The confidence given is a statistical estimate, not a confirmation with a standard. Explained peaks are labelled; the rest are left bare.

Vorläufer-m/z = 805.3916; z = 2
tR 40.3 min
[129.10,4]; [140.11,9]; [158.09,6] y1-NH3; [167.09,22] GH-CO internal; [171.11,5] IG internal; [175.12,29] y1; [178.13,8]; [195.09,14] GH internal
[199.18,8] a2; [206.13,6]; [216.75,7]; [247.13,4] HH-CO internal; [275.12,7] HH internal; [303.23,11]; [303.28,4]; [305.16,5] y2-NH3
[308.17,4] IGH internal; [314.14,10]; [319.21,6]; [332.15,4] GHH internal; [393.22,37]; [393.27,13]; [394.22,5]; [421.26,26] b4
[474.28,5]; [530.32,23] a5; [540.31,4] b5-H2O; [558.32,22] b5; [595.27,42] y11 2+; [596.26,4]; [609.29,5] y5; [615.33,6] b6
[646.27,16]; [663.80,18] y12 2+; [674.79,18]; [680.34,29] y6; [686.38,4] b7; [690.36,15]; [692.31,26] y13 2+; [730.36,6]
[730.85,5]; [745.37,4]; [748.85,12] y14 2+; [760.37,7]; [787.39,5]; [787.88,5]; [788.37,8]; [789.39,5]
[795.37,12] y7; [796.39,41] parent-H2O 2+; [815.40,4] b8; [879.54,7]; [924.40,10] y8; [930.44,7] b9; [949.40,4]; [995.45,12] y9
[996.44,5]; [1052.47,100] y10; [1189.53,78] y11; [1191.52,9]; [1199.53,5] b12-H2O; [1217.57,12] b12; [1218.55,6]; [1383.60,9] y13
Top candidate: LIGHHGAEDATDAFR
Match probability: 0.99
PTMs: none | Elemental formula: C69H104N22O23 | Precursor mass error: +2.6 ppm | Backbone bonds with an ion: 12 of 14 | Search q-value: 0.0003 | Protein's organism: Homo sapiens | Order taken from the database: T11-D12, A13-F14

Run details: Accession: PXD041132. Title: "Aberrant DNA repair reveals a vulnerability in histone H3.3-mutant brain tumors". organism=Homo sapiens. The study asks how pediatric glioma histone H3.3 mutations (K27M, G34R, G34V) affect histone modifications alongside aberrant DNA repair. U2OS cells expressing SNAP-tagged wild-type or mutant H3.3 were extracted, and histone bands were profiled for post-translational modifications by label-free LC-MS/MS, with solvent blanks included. Total extracts run on SDS-PAGE; histone and SNAP-H3.3 bands excised, propionylated, trypsin digested, C8 StageTip cleaned; C18 nanoLC 50-min gradient, Q Exactive HF DDA top10. Sample conditions: strain: U2OS; material: cells (histone gel bands from total extract). The proteins were cleaved with trypsin. Mass spectrometer Q Exactive HF, fragmentation HCD.